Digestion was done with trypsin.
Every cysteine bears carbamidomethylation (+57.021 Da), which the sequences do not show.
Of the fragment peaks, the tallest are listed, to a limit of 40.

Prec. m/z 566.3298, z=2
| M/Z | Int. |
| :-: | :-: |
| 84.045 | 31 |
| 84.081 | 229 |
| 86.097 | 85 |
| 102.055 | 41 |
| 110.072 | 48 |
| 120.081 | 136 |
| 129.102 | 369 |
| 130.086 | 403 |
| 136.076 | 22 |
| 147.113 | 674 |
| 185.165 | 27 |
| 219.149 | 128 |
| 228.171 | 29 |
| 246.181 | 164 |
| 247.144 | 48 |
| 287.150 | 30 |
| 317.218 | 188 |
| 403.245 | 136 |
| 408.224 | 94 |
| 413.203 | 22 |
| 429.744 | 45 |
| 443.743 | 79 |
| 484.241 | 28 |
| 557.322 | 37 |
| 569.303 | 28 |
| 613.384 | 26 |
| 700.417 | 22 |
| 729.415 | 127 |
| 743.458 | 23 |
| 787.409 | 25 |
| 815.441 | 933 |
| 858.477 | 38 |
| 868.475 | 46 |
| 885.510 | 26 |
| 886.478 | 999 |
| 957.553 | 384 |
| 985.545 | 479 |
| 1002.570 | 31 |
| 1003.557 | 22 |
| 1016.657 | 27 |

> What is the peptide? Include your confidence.
VFRPLSDAVK, high

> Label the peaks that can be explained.
- 147.11: y1
- 246.18: y2
- 317.22: y3
- 729.42: y7
- 885.51: y8
- 247.14: b2
- 403.25: b3
- 613.38: b5
- 700.42: b6
- 815.44: b7
- 408.22: b7²⁺
- 886.48: b8
- 443.74: b8²⁺
- 985.55: b9
- 129.10: y1-H2O
- 130.09: y1-NH3
- 228.17: y2-H2O
- 868.48: b8-H2O
- 219.15: a2
- 858.48: a8
- 957.55: a9
- 557.32: precursor-H2O²⁺
- 413.20: PLSD internal
- 484.24: PLSDA internal
- 84.08: imm. K-NH3
- 86.10: imm. L/I
- 120.08: imm. F